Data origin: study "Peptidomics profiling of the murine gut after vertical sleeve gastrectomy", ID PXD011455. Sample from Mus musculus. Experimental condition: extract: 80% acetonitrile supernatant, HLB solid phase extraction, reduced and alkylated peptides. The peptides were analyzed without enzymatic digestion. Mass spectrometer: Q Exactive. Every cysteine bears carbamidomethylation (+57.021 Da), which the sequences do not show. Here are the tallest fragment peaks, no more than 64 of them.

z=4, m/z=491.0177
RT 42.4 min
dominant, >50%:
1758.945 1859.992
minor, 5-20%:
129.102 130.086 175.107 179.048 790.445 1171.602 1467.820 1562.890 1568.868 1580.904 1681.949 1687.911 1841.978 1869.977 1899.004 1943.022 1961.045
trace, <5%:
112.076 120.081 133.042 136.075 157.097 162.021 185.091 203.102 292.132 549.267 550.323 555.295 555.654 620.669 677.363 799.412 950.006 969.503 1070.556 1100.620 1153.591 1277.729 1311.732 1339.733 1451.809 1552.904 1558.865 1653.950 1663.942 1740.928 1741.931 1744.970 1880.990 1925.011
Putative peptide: TTAEREIVRDIKEKLC, 0.99
Modifications: only the fixed ones | Theoretical neutral mass: 1960.0412 Da | Bonds covered: 9 of 15 | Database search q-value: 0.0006
Identified fragments: [(133.042, "immonium C(cam)"), (175.107, "a2"), (179.048, "y1"), (185.091, "b2-H2O"), (203.102, "b2"), (292.132, "y2"), (549.267, "y4"), (620.669, "y15^3"), (677.363, "y5"), (790.445, "y6"), (1153.591, "b10-H2O"), (1171.602, "b10"), (1558.865, "y12"), (1687.911, "y13"), (1740.928, "y14-H2O"), (1741.931, "y14-NH3"), (1758.945, "y14"), (1841.978, "y15-H2O"), (1859.992, "y15"), (1961.045, "precursor")]